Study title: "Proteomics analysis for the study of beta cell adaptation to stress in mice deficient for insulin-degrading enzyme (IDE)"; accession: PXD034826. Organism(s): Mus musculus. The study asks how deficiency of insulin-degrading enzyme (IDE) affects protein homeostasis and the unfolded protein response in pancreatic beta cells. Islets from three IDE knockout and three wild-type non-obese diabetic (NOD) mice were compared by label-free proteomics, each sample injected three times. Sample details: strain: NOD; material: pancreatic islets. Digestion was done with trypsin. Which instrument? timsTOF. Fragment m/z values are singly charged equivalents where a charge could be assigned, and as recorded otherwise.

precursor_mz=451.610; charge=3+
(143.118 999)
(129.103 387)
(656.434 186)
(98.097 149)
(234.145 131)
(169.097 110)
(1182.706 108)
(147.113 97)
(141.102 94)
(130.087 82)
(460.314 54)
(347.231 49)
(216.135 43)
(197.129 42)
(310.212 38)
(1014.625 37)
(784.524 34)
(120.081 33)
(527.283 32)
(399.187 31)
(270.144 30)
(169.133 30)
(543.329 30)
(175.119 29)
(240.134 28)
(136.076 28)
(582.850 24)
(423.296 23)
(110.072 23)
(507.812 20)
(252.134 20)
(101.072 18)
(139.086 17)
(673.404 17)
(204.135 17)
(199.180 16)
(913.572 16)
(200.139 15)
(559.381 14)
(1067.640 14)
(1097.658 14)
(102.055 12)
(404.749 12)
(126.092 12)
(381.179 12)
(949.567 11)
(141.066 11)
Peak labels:
| m/z | ion |
|---|---|
| 147.113 | y1 +K |
| 234.145 | y2 +S |
| 347.231 | y3 +L |
| 460.314 | y4 +L |
| 559.381 | y5 +V |
| 656.434 | y6 +P |
| 784.524 | y7 +K |
| 913.572 | y8 +E |
| 1014.625 | y9 +T |
| 507.812 | y9 2+ |
| 543.329 | y10 2+ +A |
| 1182.706 | y11 +P |
| 129.103 | y1-H2O |
| 130.087 | y1-NH3 |
| 216.135 | y2-H2O |
| 1067.640 | y10-H2O |
| 582.850 | y11-H2O 2+ |
| 143.118 | a1 |
| 141.102 | internal PA-CO |
| 169.097 | internal PA |
| 169.133 | internal PV-CO |
| 197.129 | internal PV |
| 252.134 | internal PAT-H2O |
| 270.144 | internal PAT |
| 310.212 | internal PVL |
| 399.187 | internal PATE |
| 423.296 | internal PVLL |
| 527.283 | internal PATEK |
| 102.055 | imm E |
Shortlist: {"(cam)-LPATEKPVLLSK": "85%"}
Chemical formula: C62H109N15O18
Calculated monoisotopic mass: 1351.8075 Da
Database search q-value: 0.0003
Protein match: Hypoxia up-regulated protein 1 (Hyou1, Q9JKR6)
Residues: 878-889
Neutral mass: 1351.808 Da